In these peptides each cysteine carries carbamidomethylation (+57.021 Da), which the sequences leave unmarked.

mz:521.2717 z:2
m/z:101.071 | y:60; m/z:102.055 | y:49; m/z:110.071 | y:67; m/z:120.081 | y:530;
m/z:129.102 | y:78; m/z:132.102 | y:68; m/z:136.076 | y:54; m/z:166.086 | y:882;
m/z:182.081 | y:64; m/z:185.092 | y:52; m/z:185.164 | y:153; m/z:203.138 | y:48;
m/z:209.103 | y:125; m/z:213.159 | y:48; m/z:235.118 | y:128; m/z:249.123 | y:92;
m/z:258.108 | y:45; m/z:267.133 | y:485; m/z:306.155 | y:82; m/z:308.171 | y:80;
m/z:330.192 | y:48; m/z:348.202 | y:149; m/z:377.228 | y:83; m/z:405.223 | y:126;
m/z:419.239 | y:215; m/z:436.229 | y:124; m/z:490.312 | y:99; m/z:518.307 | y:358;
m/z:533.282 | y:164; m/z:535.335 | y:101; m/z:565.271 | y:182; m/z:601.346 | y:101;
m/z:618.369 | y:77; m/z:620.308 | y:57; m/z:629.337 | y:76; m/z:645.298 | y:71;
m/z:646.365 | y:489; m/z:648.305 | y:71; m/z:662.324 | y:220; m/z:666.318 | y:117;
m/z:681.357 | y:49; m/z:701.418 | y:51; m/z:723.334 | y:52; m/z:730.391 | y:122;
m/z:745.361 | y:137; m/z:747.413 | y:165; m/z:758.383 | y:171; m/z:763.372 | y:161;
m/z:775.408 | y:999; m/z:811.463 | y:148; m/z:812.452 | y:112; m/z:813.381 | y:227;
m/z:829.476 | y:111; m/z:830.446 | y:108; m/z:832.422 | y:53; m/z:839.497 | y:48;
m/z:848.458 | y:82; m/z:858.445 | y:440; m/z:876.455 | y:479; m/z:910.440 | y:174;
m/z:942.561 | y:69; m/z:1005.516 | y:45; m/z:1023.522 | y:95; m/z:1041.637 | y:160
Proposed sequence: LPHAVQETF - 99%
Theoretical neutral mass: 1040.5291 Da
Precursor mass error: -0.2 ppm
Matched intensity: 72%
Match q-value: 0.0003
Measured neutral mass: 1040.529 Da
Peak assignments:
775.408 b_7
166.086 y_1
120.081 immonium F
646.365 b_6
267.133 y_2
876.455 b_8
858.445 b_8-H2O
518.307 b_5
813.381 y_7-H2O
662.324 PHAVQE internal
419.239 b_4
910.440 y_8-H2O
758.383 b_7-NH3
747.413 a_7
533.282 PHAVQ internal
348.202 b_3
235.118 PH internal
405.223 PHAV internal
209.103 HA internal
436.229 HAVQ internal
490.312 a_5
249.123 y_2-H2O
848.458 a_8
306.155 PHA internal
308.171 HAV internal
618.369 a_6
629.337 b_6-NH3
110.071 immonium H
101.071 immonium Q
102.055 immonium E
330.192 b_3-H2O
258.108 QE internal

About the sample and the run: Sample details: organism: Homo sapiens infected with Mycobacterium bovis BCG; strain: THP-1; material: macrophage-like cells (PMA-differentiated); treatment: infection with BCG-GFP; extract: HLA class I-bound peptides (W6/32 immunoprecipitation); fraction: pooled odd HPLC fractions. Prep note: protease digestion skipped. These spectra were measured on Orbitrap Fusion Lumos.